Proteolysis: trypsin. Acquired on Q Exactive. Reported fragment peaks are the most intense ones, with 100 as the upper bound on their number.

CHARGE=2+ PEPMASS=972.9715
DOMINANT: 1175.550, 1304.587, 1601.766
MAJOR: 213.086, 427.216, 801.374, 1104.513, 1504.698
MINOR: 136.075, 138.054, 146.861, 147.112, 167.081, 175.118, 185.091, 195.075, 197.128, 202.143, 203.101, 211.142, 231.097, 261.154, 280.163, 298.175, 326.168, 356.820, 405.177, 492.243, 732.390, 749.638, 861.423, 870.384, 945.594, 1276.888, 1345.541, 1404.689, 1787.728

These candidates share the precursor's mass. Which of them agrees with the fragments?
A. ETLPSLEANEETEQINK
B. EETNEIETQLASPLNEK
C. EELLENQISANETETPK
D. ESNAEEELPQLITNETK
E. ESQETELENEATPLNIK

Candidate A, ETLPSLEANEETEQINK.

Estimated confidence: 0.99
Peak identities: 147.112 [y1 +K], 261.154 [y2 +N], 732.390 [y6], 861.423 [y7 +E], 1104.513 [y9 +NE], 1175.550 [y10 +A], 1304.587 [y11 +E], 1504.698 [y13 +SL], 1601.766 [y14 +P], 801.374 [y14(2+)], 231.097 [b2 +ET], 213.086 [b2-H2O], 326.168 [b3-H2O], 203.101 [a2], 167.081 [int. PS-H2O], 185.091 [int. PS], 211.142 [int. LP], 280.163 [int. LPS-H2O], 298.175 [int. LPS], 427.216 [int. PSLE]